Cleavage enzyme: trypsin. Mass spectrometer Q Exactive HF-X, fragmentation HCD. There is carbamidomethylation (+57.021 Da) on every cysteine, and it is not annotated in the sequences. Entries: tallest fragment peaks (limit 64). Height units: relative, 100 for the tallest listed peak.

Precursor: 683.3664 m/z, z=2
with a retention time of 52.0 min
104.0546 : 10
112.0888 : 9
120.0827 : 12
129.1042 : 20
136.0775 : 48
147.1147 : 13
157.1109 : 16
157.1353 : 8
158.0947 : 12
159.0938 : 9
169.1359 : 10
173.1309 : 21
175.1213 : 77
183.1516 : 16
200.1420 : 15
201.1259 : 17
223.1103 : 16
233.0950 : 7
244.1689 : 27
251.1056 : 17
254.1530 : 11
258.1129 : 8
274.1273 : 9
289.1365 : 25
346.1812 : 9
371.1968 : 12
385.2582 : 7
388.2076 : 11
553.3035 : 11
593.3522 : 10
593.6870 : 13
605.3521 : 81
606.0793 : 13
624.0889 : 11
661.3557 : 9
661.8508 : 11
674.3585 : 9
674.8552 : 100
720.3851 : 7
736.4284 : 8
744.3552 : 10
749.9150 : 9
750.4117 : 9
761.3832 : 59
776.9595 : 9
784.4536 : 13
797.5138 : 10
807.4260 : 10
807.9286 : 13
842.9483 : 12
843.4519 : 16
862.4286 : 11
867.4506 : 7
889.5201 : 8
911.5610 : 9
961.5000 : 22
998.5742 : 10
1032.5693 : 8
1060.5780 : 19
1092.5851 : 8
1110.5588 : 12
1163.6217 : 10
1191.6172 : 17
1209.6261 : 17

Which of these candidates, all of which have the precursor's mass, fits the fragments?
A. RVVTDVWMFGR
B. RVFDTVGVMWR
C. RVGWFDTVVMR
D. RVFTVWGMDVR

Answer: C

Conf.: 0.99
Matched peaks:
104.0546: M immonium
112.0888: R-NH3 immonium
120.0827: F immonium
157.1109: y1-H2O
158.0947: y1-NH3
159.0938: W immonium
173.1309: TV-CO internal
175.1213: y1
201.1259: TV internal
289.1365: y2-NH3
388.2076: y3-NH3
605.3521: y5
674.3585: prec-H2O^2
674.8552: prec-NH3^2
720.3851: y6
744.3552: b6-NH3
761.3832: b6
862.4286: b7
867.4506: y7
961.5000: b8
1032.5693: a9
1060.5780: b9
1110.5588: y9
1163.6217: a10
1191.6172: b10
1209.6261: y10